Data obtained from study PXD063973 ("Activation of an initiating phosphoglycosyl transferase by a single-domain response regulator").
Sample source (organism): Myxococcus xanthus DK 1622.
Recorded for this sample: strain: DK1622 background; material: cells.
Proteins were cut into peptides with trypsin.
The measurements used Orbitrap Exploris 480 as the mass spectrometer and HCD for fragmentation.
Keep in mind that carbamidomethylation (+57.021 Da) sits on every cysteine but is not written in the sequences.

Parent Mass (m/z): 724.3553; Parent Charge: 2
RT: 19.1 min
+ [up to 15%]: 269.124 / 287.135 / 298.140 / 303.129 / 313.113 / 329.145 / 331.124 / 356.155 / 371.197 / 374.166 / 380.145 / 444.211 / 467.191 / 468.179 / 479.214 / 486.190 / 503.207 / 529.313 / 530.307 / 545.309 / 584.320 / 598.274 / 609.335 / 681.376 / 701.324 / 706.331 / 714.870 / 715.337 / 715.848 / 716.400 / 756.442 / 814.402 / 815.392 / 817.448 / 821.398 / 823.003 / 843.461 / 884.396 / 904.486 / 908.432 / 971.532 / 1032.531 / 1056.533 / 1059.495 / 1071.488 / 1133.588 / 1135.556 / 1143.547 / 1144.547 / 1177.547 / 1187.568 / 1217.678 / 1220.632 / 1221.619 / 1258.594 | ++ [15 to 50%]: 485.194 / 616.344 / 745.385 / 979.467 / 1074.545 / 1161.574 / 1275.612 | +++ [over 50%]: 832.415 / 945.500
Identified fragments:
545.309 y4
616.344 y5
745.385 y6
832.415 y7
945.500 y8
1074.545 y9
1161.574 y10
1275.612 y11
287.135 b3
374.166 b4
503.207 b5
1059.495 b10
1187.568 b11
371.197 y3-H2O
814.402 y7-H2O
815.392 y7-NH3
1056.533 y9-H2O
1144.547 y10-NH3
1258.594 y11-NH3
269.124 b3-H2O
356.155 b4-H2O
485.194 b5-H2O
486.190 b5-NH3
715.848 precursor-NH3²⁺
303.129 internal-TNS
313.113 internal-NSE-H2O
331.124 internal-NSE
444.211 internal-NSEL
Peptide candidates:
  ATNSELSEARQEL: high, 99%
Mass error: +0.7 ppm
Bonds covered: 10 of 12
Protein: Protein phosphatase/cyclic nucleotide-binding domain protein (MXAN_4398, Q1D452)
Protein positions: 400-412
Stretches of unproven order: A1-T2, E12-L13